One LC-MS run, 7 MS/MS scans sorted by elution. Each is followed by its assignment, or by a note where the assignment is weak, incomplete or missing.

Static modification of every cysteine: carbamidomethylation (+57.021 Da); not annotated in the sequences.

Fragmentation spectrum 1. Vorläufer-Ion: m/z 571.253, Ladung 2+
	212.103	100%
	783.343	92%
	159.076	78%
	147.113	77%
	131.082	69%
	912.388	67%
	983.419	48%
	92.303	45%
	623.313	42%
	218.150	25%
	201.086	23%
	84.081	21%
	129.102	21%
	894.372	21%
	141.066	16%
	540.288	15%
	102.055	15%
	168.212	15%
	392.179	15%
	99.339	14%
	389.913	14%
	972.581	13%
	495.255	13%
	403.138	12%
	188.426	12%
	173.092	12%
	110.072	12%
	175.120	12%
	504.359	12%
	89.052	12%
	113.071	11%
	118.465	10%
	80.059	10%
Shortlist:
1) ASAECQNYAK	0.99
Fragment ions:
	212.103	100% b3-18
	783.343	92% y6
	159.076	78% b2
	147.113	77% y1
	131.082	69% a2
	912.388	67% y7
	983.419	48% y8
	92.303	45% ?
	623.313	42% y5
	218.150	25% y2
	201.086	23% int AE
	84.081	21% imm. K-17
	129.102	21% y1-18
	894.372	21% y7-18
	141.066	16% b2-18
	540.288	15% ?
	102.055	15% imm. E
	168.212	15% ?
	392.179	15% y6^2+
	99.339	14% ?
	389.913	14% ?
	972.581	13% ?
	495.255	13% y4
	403.138	12% int CQN
	188.426	12% ?
	173.092	12% int AE-28
	110.072	12% ?
	175.120	12% ?
	504.359	12% ?
	89.052	12% ?
	113.071	11% ?
	118.465	10% ?
	80.059	10% ?

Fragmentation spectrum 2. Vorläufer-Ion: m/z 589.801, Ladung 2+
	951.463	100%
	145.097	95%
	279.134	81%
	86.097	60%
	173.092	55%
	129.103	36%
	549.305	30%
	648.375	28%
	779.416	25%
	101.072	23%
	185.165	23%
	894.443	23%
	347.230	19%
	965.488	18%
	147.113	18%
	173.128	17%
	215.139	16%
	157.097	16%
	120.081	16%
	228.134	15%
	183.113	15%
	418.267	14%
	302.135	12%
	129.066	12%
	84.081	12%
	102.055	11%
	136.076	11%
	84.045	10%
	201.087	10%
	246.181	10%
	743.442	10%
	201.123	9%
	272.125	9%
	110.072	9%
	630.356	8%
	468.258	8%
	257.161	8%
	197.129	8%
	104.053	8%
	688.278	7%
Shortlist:
1) AGVGDMVMATVK	0.99
Fragment ions:
	951.463	100% y9
	145.097	95% ?
	279.134	81% ?
	86.097	60% ?
	173.092	55% ?
	129.103	36% y1-18
	549.305	30% y5
	648.375	28% y6
	779.416	25% y7
	101.072	23% a2
	185.165	23% ?
	894.443	23% y8
	347.230	19% y3
	965.488	18% ?
	147.113	18% y1
	173.128	17% ?
	215.139	16% ?
	157.097	16% ?
	120.081	16% ?
	228.134	15% b3
	183.113	15% ?
	418.267	14% y4
	302.135	12% ?
	129.066	12% b2
	84.081	12% imm. K-17
	102.055	11% ?
	136.076	11% ?
	84.045	10% ?
	201.087	10% ?
	246.181	10% y2
	743.442	10% ?
	201.123	9% ?
	272.125	9% int VGD
	110.072	9% ?
	630.356	8% ?
	468.258	8% ?
	257.161	8% ?
	197.129	8% ?
	104.053	8% imm. M
	688.278	7% ?

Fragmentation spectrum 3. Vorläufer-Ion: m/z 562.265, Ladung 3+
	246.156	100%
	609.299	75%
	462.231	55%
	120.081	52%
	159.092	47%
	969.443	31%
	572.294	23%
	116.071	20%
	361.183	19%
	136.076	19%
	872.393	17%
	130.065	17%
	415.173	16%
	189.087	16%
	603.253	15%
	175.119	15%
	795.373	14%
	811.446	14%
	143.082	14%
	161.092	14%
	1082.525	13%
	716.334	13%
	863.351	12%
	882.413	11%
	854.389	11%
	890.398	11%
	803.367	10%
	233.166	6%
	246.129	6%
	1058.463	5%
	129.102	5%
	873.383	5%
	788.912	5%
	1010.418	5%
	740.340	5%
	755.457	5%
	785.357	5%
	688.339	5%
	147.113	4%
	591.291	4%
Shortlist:
1) STYNHLSSWFTDAR	0.75
2) other	0.25
Fragment ions:
	246.156	100% y2
	609.299	75% y5
	462.231	55% y4
	120.081	52% imm. F
	159.092	47% imm. W
	969.443	31% y8
	572.294	23% ?
	116.071	20% ?
	361.183	19% y3
	136.076	19% imm. Y
	872.393	17% b8-18
	130.065	17% ?
	415.173	16% int YNH
	189.087	16% b2
	603.253	15% b5
	175.119	15% y1
	795.373	14% y6
	811.446	14% ?
	143.082	14% ?
	161.092	14% a2
	1082.525	13% y9
	716.334	13% b6
	863.351	12% ?
	882.413	11% y7
	854.389	11% ?
	890.398	11% b8
	803.367	10% b7
	233.166	6% ?
	246.129	6% ?
	1058.463	5% b9-18
	129.102	5% ?
	873.383	5% ?
	788.912	5% ?
	1010.418	5% ?
	740.340	5% y12-17^2+
	755.457	5% ?
	785.357	5% b7-18
	688.339	5% a6
	147.113	4% ?
	591.291	4% y5-18

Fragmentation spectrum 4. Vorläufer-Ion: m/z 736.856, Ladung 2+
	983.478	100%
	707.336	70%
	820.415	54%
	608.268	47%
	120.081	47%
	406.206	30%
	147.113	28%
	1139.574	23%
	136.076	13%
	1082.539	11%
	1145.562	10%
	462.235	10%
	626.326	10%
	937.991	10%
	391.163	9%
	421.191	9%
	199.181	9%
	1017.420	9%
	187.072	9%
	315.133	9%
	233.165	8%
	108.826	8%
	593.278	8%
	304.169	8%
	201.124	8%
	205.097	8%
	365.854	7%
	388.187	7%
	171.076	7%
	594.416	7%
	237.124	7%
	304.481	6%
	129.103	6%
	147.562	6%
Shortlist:
1) GEFGVYLVSDGSSR	0.99
Fragment ions:
	983.478	100% y9
	707.336	70% y7
	820.415	54% y8
	608.268	47% y6
	120.081	47% imm. F
	406.206	30% y4
	147.113	28% ?
	1139.574	23% y11
	136.076	13% imm. Y
	1082.539	11% y10
	1145.562	10% ?
	462.235	10% ?
	626.326	10% ?
	937.991	10% ?
	391.163	9% b4
	421.191	9% ?
	199.181	9% ?
	1017.420	9% ?
	187.072	9% b2
	315.133	9% ?
	233.165	8% ?
	108.826	8% ?
	593.278	8% ?
	304.169	8% int FGV
	201.124	8% ?
	205.097	8% int FG
	365.854	7% ?
	388.187	7% ?
	171.076	7% ?
	594.416	7% ?
	237.124	7% ?
	304.481	6% ?
	129.103	6% ?
	147.562	6% ?

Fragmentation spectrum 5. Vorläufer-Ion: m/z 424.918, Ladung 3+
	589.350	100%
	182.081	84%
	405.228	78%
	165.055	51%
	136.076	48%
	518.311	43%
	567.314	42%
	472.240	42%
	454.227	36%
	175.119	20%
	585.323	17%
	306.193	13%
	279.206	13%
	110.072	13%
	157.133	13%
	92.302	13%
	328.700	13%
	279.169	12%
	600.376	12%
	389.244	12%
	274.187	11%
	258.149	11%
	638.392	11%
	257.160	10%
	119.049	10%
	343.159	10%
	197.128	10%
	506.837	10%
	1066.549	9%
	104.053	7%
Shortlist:
1) LDKDIVALMVR	0.99
Fragment ions:
	589.350	100% y5
	182.081	84% ?
	405.228	78% y3
	165.055	51% ?
	136.076	48% ?
	518.311	43% y4
	567.314	42% b5-18
	472.240	42% b4
	454.227	36% b4-18
	175.119	20% y1
	585.323	17% b5
	306.193	13% ?
	279.206	13% ?
	110.072	13% ?
	157.133	13% ?
	92.302	13% ?
	328.700	13% ?
	279.169	12% ?
	600.376	12% ?
	389.244	12% ?
	274.187	11% y2
	258.149	11% ?
	638.392	11% ?
	257.160	10% y2-17
	119.049	10% ?
	343.159	10% ?
	197.128	10% ?
	506.837	10% ?
	1066.549	9% ?
	104.053	7% imm. M

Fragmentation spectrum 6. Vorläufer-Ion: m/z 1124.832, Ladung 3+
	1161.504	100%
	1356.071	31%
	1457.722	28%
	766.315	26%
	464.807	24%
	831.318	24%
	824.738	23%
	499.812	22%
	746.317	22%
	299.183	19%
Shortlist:
1) QTMAEVFEKEQSICAAEEQPTEDGQSDANK with an M+2 precursor	0.60
2) other	0.40
Fragment ions:
	1161.504	100% y11
	1356.071	31% y24^2+
	1457.722	28% ?
	766.315	26% ?
	464.807	24% ?
	831.318	24% ?
	824.738	23% ?
	499.812	22% ?
	746.317	22% ?
	299.183	19% ?

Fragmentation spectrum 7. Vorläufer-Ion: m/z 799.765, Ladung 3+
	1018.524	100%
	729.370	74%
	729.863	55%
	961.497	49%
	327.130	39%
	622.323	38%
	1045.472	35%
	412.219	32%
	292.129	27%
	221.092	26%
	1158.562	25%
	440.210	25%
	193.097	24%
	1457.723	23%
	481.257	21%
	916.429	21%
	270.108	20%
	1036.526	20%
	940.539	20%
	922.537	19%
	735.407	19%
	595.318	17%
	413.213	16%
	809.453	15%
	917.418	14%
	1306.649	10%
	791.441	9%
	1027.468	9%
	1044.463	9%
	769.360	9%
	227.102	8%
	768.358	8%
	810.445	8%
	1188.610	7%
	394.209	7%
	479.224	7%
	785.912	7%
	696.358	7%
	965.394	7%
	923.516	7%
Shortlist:
1) AGGVQTVTLIPGDGIGPEISASVMK	0.90
Fragment ions:
	1018.524	100% y10
	729.370	74% y15^2+
	729.863	55% ?
	961.497	49% y9
	327.130	39% int PGDG
	622.323	38% y6
	1045.472	35% ?
	412.219	32% ?
	292.129	27% ?
	221.092	26% ?
	1158.562	25% ?
	440.210	25% ?
	193.097	24% ?
	1457.723	23% y15
	481.257	21% y9^2+
	916.429	21% ?
	270.108	20% int PGD
	1036.526	20% ?
	940.539	20% b10
	922.537	19% b10-18
	735.407	19% y7
	595.318	17% b7-18
	413.213	16% b5
	809.453	15% b9-18
	917.418	14% ?
	1306.649	10% ?
	791.441	9% ?
	1027.468	9% ?
	1044.463	9% ?
	769.360	9% ?
	227.102	8% int PE
	768.358	8% ?
	810.445	8% b9-17
	1188.610	7% y12
	394.209	7% ?
	479.224	7% ?
	785.912	7% y16^2+
	696.358	7% b8-18
	965.394	7% ?
	923.516	7% b10-17

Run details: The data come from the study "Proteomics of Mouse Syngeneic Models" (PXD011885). Biological source: Mus musculus. Conditions of this sample: strain: MC38; tumor type: colorectal cancer; extract: membrane-enriched fraction. The proteins were cleaved with trypsin. Fragmentation: HCD; instrument: Q Exactive.